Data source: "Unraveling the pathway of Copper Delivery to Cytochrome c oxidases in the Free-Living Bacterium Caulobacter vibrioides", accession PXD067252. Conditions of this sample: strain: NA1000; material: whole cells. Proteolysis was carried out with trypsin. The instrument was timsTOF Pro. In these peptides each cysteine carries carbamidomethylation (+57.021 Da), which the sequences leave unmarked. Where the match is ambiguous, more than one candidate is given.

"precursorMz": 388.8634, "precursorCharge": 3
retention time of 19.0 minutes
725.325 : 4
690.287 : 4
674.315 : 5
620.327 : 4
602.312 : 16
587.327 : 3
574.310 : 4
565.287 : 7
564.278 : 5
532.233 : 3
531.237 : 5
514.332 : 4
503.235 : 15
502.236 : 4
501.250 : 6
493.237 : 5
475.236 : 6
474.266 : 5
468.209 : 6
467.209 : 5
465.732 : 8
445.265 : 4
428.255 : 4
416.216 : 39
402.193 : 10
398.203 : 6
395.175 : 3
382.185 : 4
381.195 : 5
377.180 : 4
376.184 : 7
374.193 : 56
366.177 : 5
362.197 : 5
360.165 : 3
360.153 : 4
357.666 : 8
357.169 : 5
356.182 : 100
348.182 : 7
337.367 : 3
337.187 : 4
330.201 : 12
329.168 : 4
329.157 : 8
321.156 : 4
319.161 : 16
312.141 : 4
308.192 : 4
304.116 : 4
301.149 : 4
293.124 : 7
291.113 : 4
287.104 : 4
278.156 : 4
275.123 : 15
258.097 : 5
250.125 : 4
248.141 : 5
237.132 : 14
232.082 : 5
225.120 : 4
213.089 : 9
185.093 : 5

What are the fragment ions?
{"y3 +DGK": 319.161, "y4 +P": 416.216, "b2 +VH": 237.132, "b3 +H": 374.193, "b5 +VE": 602.312, "y3-H2O": 301.149, "y4-H2O": 398.203, "y6-H2O": 674.315, "b3-H2O": 356.182, "a5": 574.310, "internal PD-CO": 185.093, "internal PD": 213.089, "internal HH": 275.123, "internal FPD": 360.153, "internal HVE": 366.177, "internal VEF": 376.184, "internal HHVE": 503.235}

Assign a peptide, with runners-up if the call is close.
VHHVEFPDGK, 0.95

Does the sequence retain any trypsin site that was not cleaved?
No.

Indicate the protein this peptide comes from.
Adenosylhomocysteinase (ahcY, Q9ABH0), residues 356 to 365.

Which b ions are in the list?
b2, b3 and b5.

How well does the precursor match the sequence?
The error is -3.4 ppm relative to the theoretical m/z of 388.8647.